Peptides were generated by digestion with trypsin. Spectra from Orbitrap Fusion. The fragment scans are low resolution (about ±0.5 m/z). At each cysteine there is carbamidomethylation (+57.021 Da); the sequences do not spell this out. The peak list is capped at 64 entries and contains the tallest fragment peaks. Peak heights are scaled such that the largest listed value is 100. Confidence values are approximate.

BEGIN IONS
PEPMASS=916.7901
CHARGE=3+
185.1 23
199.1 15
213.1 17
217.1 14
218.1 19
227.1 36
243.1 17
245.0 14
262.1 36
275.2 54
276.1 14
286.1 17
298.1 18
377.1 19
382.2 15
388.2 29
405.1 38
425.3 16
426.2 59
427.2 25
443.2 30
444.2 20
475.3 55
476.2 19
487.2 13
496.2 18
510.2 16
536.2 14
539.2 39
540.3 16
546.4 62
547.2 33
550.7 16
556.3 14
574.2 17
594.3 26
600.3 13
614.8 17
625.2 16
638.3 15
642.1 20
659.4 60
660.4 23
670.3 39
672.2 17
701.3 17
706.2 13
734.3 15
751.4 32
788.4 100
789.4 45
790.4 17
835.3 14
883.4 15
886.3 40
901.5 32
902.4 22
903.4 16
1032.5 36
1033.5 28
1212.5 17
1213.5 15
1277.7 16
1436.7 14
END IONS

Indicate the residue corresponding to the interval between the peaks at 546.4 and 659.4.
The difference is 113.0, which corresponds to leucine or isoleucine (L/I), residue mass 113.1.

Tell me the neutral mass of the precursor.
(m/z − 1.00728) × 3 = 2747.348 Da.

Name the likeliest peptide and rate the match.
IVPEAQLMSEITCDEMLELASLGAK (prob. 99%)

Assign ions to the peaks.
y8	788.4
y6	546.4
y7	659.4
y5	475.3
y3	275.2
y8 M+1	789.4
y10	1032.5
y9	901.5
b7	751.4
y4	388.2
y10 M+1	1033.5
y7 M+1	660.4
a2	185.1
y9 M+1	902.4
y5 M+1	476.2
y2	218.1
b2	213.1
b5	510.2
y9-18	883.4
b7-17	734.3
b6	638.3
y13	1436.7

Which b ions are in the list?
b2, b5, b6 and b7.